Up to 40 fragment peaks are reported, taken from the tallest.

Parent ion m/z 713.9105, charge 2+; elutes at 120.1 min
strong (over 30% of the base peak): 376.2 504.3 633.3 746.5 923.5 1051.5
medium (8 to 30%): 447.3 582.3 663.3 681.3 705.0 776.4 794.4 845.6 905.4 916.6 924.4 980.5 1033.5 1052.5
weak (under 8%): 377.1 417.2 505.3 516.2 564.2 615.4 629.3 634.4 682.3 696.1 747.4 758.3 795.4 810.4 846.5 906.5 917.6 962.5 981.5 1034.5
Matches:
#1 FSYLAVIEGAK(+229.16) | 99%
Elemental formula: C65[13C]4H108N13[15N]O18; Calculated monoisotopic mass: 1425.8071 Da; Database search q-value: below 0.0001; Organism: Homo sapiens; Observed mass: 1425.806 Da
Fragment annotation:
y1	376.2
y1 iso1	377.1
y2	447.3
y3	504.3
y3 iso1	505.3
b5-H2O	564.2
b5	582.3
y4-H2O	615.4
y4	633.3
y4 iso1	634.4
b6-H2O	663.3
b6	681.3
b6 iso1	682.3
precursor-H2O++	705.0
y5	746.5
y5 iso1	747.4
b7-H2O	776.4
b7	794.4
b7 iso1	795.4
y6	845.6
y6 iso1	846.5
b8-H2O	905.4
y7	916.6
y7 iso1	917.6
b8	923.5
b8 iso1	924.4
b9-H2O	962.5
b9	980.5
b9 iso1	981.5
b10-H2O	1033.5
b10-H2O iso1	1034.5
b10	1051.5
b10 iso1	1052.5

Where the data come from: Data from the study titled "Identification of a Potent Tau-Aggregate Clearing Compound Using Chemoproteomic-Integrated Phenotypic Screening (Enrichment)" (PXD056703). Sample origin: Homo sapiens. Sample details: strain: SH-SY5Y; material: cell lysate; extract: streptavidin enrichment of probe-labelled proteins. The proteins were cleaved with trypsin. MS/MS on Orbitrap Fusion Lumos, fragmentation by CID. The fragment scans are low resolution (about ±0.5 m/z).